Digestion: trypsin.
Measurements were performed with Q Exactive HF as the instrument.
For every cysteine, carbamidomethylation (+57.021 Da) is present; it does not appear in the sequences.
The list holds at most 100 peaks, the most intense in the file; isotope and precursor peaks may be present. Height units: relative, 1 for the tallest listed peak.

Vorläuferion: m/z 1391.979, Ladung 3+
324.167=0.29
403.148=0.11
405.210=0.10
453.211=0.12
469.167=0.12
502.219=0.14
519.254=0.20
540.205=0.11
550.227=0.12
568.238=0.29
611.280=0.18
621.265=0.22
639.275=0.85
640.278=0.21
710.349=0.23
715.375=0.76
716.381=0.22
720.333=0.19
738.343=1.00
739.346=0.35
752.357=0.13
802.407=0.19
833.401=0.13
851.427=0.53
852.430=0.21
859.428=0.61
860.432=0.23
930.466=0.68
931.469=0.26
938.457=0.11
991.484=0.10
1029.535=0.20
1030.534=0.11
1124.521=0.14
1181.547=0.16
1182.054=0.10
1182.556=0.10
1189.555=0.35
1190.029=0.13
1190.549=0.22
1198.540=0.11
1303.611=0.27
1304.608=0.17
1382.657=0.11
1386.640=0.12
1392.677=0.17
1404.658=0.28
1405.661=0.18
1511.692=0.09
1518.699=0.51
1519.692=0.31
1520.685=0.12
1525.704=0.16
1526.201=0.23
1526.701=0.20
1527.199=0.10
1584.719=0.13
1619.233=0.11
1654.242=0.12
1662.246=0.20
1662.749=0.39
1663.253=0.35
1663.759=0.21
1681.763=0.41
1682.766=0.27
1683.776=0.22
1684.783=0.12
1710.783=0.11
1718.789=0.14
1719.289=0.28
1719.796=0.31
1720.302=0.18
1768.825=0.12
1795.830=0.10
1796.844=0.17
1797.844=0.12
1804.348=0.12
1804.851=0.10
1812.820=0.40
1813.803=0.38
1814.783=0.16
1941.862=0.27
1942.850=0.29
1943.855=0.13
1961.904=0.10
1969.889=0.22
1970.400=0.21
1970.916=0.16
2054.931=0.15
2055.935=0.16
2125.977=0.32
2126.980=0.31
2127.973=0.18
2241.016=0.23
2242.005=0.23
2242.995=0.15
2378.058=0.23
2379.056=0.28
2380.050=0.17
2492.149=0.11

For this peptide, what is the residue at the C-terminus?
Arginine [R].

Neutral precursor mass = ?
4172.915 Da, which is the difference m/z − 1.00728 multiplied by 3.

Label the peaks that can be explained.
405.21: y3, 519.25: y4, 715.38: y6, 802.41: y7, 859.43: y8, 930.47: y9, 1029.54: y10, 1189.56: y11, 1303.61: y12, 1404.66: y13, 1518.70: y14, 1681.76: y15, 1812.82: y16, 1941.86: y17, 2054.93: y18, 2125.98: y19, 2378.06: y21, 1525.70: y28 2+, 1662.25: y31 2+, 1718.79: y32 2+, 324.17: b3, 453.21: b4, 568.24: b5, 639.28: b6, 738.34: b7, 851.43: b8, 938.46: b9, 1124.52: b11, 1386.64: y13-H2O, 550.23: b5-H2O, 621.27: b6-H2O, 720.33: b7-H2O, 991.48: b10-H2O, 611.28: a6, 710.35: a7, 403.15: SEDA internal, 469.17: HSED internal, 640.28: b6 M+1, 716.38: y6 M+1, 739.35: b7 M+1, 852.43: b8 M+1, 860.43: y8 M+1, 931.47: y9 M+1, 1030.53: y10 M+1, 1190.55: y11 M+1, 1304.61: y12 M+1, 1405.66: y13 M+1, 1519.69: y14 M+1, 1520.69: y14 M+2, 1526.20: y28 2+ M+1, 1526.70: y28 2+ M+2, 1527.20: y28 2+ M+3, 1662.75: y31 2+ M+1, 1663.25: y31 2+ M+2, 1663.76: y31 2+ M+3, 1682.77: y15 M+1, 1683.78: y15 M+2, 1684.78: y15 M+3, 1719.29: y32 2+ M+1, 1719.80: y32 2+ M+2, 1720.30: y32 2+ M+3, 1942.85: y17 M+1, 1943.86: y17 M+2, 2055.94: y18 M+1, 2126.98: y19 M+1, 2127.97: y19 M+2, 2379.06: y21 M+1, 2380.05: y21 M+2

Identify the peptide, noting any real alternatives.
  VHSEDAVISADSSTGQVIHDALEMYNTNCVAGSPVNTER [secure]

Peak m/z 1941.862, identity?
That peak, m/z 1941.862, is y17: the last 17 residues (EMYNTNCVAGSPVNTER), charge 1+.